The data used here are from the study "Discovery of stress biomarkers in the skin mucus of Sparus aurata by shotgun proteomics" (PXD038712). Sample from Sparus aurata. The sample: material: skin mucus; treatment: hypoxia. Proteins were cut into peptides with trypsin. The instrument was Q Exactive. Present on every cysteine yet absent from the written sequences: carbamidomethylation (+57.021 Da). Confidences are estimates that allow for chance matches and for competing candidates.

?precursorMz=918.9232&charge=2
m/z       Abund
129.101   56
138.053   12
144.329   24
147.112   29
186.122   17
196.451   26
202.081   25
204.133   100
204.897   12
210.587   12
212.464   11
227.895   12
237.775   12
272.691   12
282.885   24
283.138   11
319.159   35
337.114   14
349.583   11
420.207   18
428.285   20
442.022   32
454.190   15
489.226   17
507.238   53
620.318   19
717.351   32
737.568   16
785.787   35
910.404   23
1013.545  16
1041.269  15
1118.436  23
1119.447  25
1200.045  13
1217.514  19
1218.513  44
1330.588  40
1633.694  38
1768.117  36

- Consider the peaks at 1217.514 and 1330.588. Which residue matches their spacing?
  The gap equals 113.074 and corresponds to leucine or isoleucine (L/I), which has a residue mass of 113.084.

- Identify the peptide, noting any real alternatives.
  SNSDNERWEVISTDGK - high, 99%

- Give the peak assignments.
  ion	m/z
y2	204.13
y1-18	129.10
y5	507.24
b11	1330.59
b14	1633.69
y3	319.16
y12(2+)	717.35
y1	147.11
b9 13C	1119.45
b2	202.08
b9	1118.44
precursor-17(2+)	910.40
b10	1217.51
y6	620.32
y4	420.21
y5-18	489.23
y2-18	186.12

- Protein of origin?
  Envoplakin a (evpla, A0A671YGU6), residues 423 to 438.